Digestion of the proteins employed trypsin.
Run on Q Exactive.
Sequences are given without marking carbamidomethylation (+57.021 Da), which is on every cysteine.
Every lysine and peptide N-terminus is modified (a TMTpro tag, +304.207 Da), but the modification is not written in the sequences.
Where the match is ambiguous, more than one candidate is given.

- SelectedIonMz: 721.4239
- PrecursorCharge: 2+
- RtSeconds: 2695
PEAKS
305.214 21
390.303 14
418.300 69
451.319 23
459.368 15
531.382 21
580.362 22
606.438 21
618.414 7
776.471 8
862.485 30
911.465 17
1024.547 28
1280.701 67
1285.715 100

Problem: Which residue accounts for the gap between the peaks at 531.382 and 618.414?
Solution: The peaks are 87.032 apart, matching serine (S) with residue mass 87.032.

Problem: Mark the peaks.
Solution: 451.319 = y1; 580.362 = y2; 911.465 = y5; 1024.547 = y6; 418.300 = b1; 531.382 = b2; 618.414 = b3; 862.485 = b5; 390.303 = a1; 305.214 = tag ion

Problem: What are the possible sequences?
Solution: IISEDEK (very high)

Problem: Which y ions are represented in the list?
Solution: y1, y2, y5 and y6.